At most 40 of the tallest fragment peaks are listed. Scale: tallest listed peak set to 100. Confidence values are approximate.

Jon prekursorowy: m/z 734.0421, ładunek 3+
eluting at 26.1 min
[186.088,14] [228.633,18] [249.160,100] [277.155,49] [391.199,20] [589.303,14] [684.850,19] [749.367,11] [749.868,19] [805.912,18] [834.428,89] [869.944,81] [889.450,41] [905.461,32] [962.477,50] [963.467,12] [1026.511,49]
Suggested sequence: YLNAAGIEAASIHGDKTQGQR [99%]
Formula: C93H150N30O32
Calculated monoisotopic mass: 2199.1032 Da
Backbone bonds with an ion: 10 of 20
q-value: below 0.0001
Source protein: DEAD-box ATP-dependent RNA helicase RhpA (CCNA_00878, A0A0H3C5T6)
Species: Caulobacter vibrioides
Observed mass: 2199.104 Da
Ion assignments:
y5	589.303
y8	889.450
y9	1026.511
y14++	749.367
y15++	805.912
y16++	834.428
y17++	869.944
y18++	905.461
y19++	962.477
b2	277.155
b3	391.199
b14++	684.850
a2	249.160
int NA	186.088
y14++ isotope	749.868

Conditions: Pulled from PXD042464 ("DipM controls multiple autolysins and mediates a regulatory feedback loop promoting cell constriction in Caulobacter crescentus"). Organism(s): Caulobacter vibrioides. Sample details: strain: NA1000 derivative; material: cells; extract: anti-FLAG co-immunoprecipitation after formaldehyde crosslinking. Digestion protease: trypsin. Instrument and fragmentation method: Q Exactive Plus, HCD.